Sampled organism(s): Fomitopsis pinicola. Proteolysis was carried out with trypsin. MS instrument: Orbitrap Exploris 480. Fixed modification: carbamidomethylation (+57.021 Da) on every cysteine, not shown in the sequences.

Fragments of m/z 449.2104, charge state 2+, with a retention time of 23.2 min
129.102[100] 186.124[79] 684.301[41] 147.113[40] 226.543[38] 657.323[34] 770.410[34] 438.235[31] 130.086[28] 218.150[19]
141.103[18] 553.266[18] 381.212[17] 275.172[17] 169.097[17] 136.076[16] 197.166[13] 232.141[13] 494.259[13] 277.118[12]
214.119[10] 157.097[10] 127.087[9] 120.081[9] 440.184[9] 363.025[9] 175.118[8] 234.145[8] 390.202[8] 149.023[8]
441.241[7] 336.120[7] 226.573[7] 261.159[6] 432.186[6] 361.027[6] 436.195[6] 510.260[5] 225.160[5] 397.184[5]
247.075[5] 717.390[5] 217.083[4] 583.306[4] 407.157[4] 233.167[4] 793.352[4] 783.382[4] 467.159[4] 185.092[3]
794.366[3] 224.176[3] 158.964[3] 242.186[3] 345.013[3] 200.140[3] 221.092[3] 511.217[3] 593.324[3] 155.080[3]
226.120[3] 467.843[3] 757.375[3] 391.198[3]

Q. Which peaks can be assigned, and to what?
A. 129.102 is y1-H2O+; 130.086 is y1-NH3+; 136.076 is imm(Y); 147.113 is y1+; 186.124 is a2+; 200.140 is y2-H2O+; 214.119 is b2+; 218.150 is y2+; 275.172 is y3+; 336.120 is internal-DYG; 407.157 is internal-DYGA; 438.235 is y4+; 467.159 is internal-MDYG; 553.266 is y5+; 684.301 is y6+

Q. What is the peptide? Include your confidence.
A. NVMDYGAK - 0.99

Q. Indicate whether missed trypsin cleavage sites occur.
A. No missed cleavages.

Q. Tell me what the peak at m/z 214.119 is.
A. The m/z 214.119 peak is b2+, meaning the first 2 residues (NV), charge 1+.

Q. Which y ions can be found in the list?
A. y1, y2, y3, y4, y5 and y6.